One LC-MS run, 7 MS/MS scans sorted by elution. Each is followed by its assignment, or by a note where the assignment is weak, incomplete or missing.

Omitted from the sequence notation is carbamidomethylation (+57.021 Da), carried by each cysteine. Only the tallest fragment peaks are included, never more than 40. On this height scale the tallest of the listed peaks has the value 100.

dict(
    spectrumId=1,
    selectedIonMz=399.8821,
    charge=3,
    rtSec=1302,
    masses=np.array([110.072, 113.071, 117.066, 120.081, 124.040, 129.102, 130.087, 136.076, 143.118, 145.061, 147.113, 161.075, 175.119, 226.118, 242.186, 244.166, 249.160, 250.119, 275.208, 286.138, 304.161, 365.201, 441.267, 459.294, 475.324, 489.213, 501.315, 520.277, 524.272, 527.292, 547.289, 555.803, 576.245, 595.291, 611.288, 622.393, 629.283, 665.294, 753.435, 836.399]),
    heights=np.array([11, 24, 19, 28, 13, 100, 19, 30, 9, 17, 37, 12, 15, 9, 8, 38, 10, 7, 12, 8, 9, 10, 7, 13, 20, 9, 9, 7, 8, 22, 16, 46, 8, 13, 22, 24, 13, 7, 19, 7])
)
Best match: SGGDKMFSLKK (prob. 99%)
Precursor mass error: +1.8 ppm | Protein: RING-box protein 2 (RNF7, Q9UBF6) | Species: Homo sapiens
Fragment annotation: a2+ = 117.066, imm. F = 120.081, y1-H2O+ = 129.102, y1-NH3+ = 130.087, b2+ = 145.061, y1+ = 147.113, LK internal = 242.186, y2+ = 275.208, y7++ = 441.267, y4+ = 475.324, y9++ = 527.292, y10-NH3++ = 547.289, y10++ = 555.803, b6+ = 576.245, y5+ = 622.393, y6+ = 753.435

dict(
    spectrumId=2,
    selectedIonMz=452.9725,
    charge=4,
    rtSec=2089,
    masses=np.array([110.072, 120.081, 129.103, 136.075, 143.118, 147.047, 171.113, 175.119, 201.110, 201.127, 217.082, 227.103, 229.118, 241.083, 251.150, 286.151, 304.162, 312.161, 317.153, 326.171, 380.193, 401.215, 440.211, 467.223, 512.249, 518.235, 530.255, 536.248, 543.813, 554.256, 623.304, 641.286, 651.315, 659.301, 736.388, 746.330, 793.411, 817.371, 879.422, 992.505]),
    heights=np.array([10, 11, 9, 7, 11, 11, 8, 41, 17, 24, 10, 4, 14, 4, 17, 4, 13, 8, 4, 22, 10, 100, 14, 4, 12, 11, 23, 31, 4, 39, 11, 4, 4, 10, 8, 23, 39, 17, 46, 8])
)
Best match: IHESSPLDLASEEPER (prob. 99%)
Precursor mass error: +1.1 ppm | Protein: Ankyrin repeat and SOCS box protein 6 (ASB6, Q9NWX5) | Species: Homo sapiens
Fragment annotation: imm. H = 110.072, y1+ = 175.119, y3++ = 201.110, ES internal = 217.082, EP internal = 227.103, LD internal = 229.118, b2+ = 251.150, y2-H2O+ = 286.151, y2+ = 304.162, b6-H2O++ = 317.153, PLD internal = 326.171, b3+ = 380.193, y3+ = 401.215, b8++ = 440.211, b4+ = 467.223, y4-H2O+ = 512.249, y4+ = 530.255, b5-H2O+ = 536.248, b5+ = 554.256, y5-H2O+ = 641.286, b6+ = 651.315, y5+ = 659.301, y6+ = 746.330, y7+ = 817.371, b8+ = 879.422, b9+ = 992.505

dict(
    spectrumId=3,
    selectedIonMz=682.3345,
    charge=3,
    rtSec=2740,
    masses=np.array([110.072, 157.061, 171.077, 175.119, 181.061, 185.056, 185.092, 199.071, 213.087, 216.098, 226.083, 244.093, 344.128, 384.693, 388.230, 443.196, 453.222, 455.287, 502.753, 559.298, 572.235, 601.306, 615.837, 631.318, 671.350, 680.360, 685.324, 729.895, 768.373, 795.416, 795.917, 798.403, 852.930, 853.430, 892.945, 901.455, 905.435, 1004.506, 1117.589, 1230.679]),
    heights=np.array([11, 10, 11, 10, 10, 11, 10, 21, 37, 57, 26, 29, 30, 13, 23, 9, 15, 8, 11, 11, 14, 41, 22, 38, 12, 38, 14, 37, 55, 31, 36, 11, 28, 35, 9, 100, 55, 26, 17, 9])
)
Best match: N[Deamidated]QPDMVELLVHHGADVNR (prob. 70%); NQ[Deamidated]PDMVELLVHHGADVNR (prob. 25%)
Too few site-determining ions to place the modification firmly.
Protein: Ankyrin repeat and SOCS box protein 6 (ASB6, Q9NWX5) | Species: Homo sapiens
Fragment annotation for the first candidate: imm. H = 110.072, y1+ = 175.119, PD-CO internal = 185.092, PD internal = 213.087, a2+ = 216.098, b2-H2O+ = 226.083, b2+ = 244.093, PDM internal = 344.128, y7++ = 384.693, y3+ = 388.230, PDMV internal = 443.196, y8++ = 453.222, VELL internal = 455.287, y9++ = 502.753, y10++ = 559.298, y16+++ = 601.306, y11++ = 615.837, y6+ = 631.318, y12-H2O++ = 671.350, y12++ = 680.360, PDMVEL internal = 685.324, y13++ = 729.895, y7+ = 768.373, y14++ = 795.416, y14++ 13C = 795.917, y15++ = 852.930, y15++ 13C = 853.430, y16-NH3++ = 892.945, y16++ = 901.455, y8+ = 905.435, y9+ = 1004.506, y10+ = 1117.589, y11+ = 1230.679

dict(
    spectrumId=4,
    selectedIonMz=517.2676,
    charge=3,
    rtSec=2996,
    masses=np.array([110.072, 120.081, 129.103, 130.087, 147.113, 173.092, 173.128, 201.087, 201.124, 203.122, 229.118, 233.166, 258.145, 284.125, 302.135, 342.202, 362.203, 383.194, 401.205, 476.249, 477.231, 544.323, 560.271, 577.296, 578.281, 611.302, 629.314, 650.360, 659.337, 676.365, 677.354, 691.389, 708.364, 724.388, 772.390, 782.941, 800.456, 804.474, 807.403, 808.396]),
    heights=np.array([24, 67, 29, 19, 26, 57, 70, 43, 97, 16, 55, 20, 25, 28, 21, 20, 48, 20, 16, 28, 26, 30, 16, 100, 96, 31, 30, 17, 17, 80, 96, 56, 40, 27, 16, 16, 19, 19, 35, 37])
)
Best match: AETVLDLMVTN[Deamidated]SQK (prob. 50%); AETVLDLMVTNSQK picked at isotope +1 (prob. 40%)
The 1 Da shift has two readings: isotope or deamidation.
Protein: Ankyrin repeat and SOCS box protein 6 (ASB6, Q9NWX5) | Species: Homo sapiens
Fragment annotation for the first candidate: y1-H2O+ = 129.103, y1-NH3+ = 130.087, y1+ = 147.113, a2+ = 173.092, TV-CO internal = 173.128, b2+ = 201.087, TV internal = 201.124, LD internal = 229.118, y2-NH3+ = 258.145, b3-H2O+ = 284.125, b3+ = 302.135, LDL internal = 342.202, y3+ = 362.203, b4-H2O+ = 383.194, b4+ = 401.205, y4+ = 477.231, y5-H2O+ = 560.271, y5+ = 578.281, b6-H2O+ = 611.302, b6+ = 629.314, y6-H2O+ = 659.337, y6+ = 677.354, b7-H2O+ = 724.388, y7+ = 808.396

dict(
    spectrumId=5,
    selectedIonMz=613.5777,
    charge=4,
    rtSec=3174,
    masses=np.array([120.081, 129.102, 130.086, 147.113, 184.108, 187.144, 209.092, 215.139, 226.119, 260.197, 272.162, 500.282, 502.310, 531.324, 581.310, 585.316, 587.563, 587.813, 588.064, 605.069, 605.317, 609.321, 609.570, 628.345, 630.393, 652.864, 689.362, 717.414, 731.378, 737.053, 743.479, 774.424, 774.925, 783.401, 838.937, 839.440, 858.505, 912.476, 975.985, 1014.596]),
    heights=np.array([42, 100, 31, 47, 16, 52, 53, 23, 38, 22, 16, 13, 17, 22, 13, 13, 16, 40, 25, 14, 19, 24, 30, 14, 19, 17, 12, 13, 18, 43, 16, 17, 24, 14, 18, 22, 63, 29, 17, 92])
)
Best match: NKGSLQFEDKWDFMRPIVLK (prob. 90%)
Precursor mass error: +1.5 ppm | Protein: Cullin-5 (CUL5, Q93034) | Species: Homo sapiens
Fragment annotation: imm. F = 120.081, y1-H2O+ = 129.102, y1-NH3+ = 130.086, y1+ = 147.113, b2-NH3+ = 226.119, y2+ = 260.197, b5+ = 500.282, y8++ = 502.310, precursor-NH3++++ = 609.321, precursor-NH3++++ 13C = 609.570, b6+ = 628.345, y10++ = 652.864, b18+++ = 731.378, y18+++ = 737.053, y12++ = 774.424, y12++ 13C = 774.925, y13++ = 838.937, y13++ 13C = 839.440, y14++ = 912.476

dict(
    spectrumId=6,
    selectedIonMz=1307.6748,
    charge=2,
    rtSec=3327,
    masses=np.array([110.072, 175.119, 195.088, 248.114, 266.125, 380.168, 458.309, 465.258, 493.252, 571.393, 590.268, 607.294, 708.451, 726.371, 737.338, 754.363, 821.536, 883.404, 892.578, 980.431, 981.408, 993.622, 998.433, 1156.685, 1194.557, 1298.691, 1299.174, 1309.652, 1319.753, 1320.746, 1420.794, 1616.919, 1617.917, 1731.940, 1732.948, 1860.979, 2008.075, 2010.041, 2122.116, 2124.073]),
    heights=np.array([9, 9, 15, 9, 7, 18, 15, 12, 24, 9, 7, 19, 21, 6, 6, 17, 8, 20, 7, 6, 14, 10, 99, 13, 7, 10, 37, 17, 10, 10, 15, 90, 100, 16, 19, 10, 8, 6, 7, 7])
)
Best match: HGANLNFEDPVTYYTALHIAVLR (prob. 99%)
Precursor mass error: +0.4 ppm | Protein: Ankyrin repeat and SOCS box protein 6 (ASB6, Q9NWX5) | Species: Homo sapiens
Fragment annotation: imm. H = 110.072, y1+ = 175.119, b2+ = 195.088, b3-H2O+ = 248.114, b3+ = 266.125, b4+ = 380.168, y4+ = 458.309, a5+ = 465.258, b5+ = 493.252, y5+ = 571.393, b6-NH3+ = 590.268, b6+ = 607.294, y6+ = 708.451, a7+ = 726.371, b7-NH3+ = 737.338, b7+ = 754.363, y7+ = 821.536, b8+ = 883.404, y8+ = 892.578, b9-H2O+ = 980.431, b9-NH3+ = 981.408, y9+ = 993.622, b9+ = 998.433, y10+ = 1156.685, b11+ = 1194.557, y11+ = 1319.753, y11+ 13C = 1320.746, y12+ = 1420.794, y14+ = 1616.919, y14+ 13C = 1617.917, y15+ = 1731.940, y15+ 13C = 1732.948, y16+ = 1860.979

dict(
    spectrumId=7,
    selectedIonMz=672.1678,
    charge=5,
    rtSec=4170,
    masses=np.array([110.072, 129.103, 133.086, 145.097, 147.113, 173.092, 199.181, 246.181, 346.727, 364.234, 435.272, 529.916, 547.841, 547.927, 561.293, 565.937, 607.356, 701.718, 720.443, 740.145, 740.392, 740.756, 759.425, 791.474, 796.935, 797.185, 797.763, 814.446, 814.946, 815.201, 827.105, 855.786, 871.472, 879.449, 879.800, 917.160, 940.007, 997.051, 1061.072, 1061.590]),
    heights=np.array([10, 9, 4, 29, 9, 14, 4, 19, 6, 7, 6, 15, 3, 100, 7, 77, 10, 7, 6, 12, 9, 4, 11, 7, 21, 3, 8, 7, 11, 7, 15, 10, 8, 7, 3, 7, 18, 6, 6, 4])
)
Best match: TALLHALASSDGVQIHNTENIRLLLEGGADVK picked at isotope +1 (prob. 90%)
Protein: Ankyrin repeat and SOCS box protein 6 (ASB6, Q9NWX5) | Species: Homo sapiens
Fragment annotation: imm. H = 110.072, y1-H2O+ = 129.103, a2+ = 145.097, y1+ = 147.113, b2+ = 173.092, y2+ = 246.181, LLH internal = 364.234, ALLH internal = 435.272, b6+ = 607.356, b7+ = 720.443, y21+++ = 759.425, b8+ = 791.474, y22+++ = 797.763, y15++ = 814.446, y15++ 13C = 814.946, y24+++ = 855.786, y16++ = 871.472, y25+++ = 879.449, y26+++ = 917.160, y17++ = 940.007

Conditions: The biological source of the sample is Homo sapiens. Digestion protease: trypsin. Method used for fragmentation: HCD.